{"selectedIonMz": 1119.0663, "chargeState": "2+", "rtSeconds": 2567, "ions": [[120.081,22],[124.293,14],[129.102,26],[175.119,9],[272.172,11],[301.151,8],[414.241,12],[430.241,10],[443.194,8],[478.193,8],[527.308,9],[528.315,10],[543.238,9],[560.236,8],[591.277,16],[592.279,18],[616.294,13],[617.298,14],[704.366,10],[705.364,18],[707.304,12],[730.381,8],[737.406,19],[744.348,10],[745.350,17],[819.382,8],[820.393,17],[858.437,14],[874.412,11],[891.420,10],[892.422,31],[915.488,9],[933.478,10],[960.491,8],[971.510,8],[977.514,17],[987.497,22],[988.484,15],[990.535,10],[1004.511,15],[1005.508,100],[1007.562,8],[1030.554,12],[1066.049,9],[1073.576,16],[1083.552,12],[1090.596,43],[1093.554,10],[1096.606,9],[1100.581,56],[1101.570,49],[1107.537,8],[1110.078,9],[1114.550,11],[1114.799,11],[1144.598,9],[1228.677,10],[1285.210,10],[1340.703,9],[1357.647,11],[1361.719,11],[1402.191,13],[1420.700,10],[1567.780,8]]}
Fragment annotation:
y1 175.119
y10 1030.554
y11 1144.598
y13 1420.700
y14 1567.780
b4 443.194
b9 1093.554
b18 2+ 988.484
y9-H2O 915.488
prec-H2O 2+ 1110.078
imm. F 120.081
Match: MPDVVKFFENPVVSSAVESR
Reliability: fairly confident, 90%
Other possibilities: none
Modified residues: none; Molecular formula: C100H157N25O31S; Matched intensity: 12%; Bonds covered: 7 of 19; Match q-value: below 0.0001

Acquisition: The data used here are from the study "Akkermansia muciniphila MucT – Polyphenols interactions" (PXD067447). The biological material was derived from Akkermansia muciniphila ATCC BAA-835. The peptides come from proteins digested with trypsin. Instrument and fragmentation method: Orbitrap Exploris 480, HCD.